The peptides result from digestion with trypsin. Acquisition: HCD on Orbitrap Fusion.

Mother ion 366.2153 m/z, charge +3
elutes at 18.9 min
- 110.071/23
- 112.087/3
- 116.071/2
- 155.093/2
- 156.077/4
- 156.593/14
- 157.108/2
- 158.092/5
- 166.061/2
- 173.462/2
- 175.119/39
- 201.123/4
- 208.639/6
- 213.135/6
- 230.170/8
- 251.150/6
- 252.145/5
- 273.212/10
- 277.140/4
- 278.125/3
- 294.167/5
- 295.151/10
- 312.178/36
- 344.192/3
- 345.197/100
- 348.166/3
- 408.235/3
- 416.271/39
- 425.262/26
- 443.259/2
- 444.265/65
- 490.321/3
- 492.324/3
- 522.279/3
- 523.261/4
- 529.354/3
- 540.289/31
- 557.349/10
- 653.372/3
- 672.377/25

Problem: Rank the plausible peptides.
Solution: [TMT6plex]-DVLDLHR (prob. 0.99)

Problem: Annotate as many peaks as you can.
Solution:
- H immonium, 110.071
- R-NH3 immonium, 112.087
- y2^2+, 156.593
- y1-H2O, 157.108
- y1-NH3, 158.092
- y1, 175.119
- y3^2+, 213.135
- whole tag, 230.170
- int(LH), 251.150
- y2-H2O, 294.167
- y2-NH3, 295.151
- y2, 312.178
- b1, 345.197
- y3-NH3, 408.235
- a2, 416.271
- y3, 425.262
- b2, 444.265
- y4-H2O, 522.279
- y4-NH3, 523.261
- a3, 529.354
- y4, 540.289
- b3, 557.349
- y5, 653.372
- b4, 672.377

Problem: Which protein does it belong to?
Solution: Glutathione S-transferase Mu 4 (GSTM4, Q03013), residues 162 to 168; the same sequence is also encoded elsewhere (other genes: 1).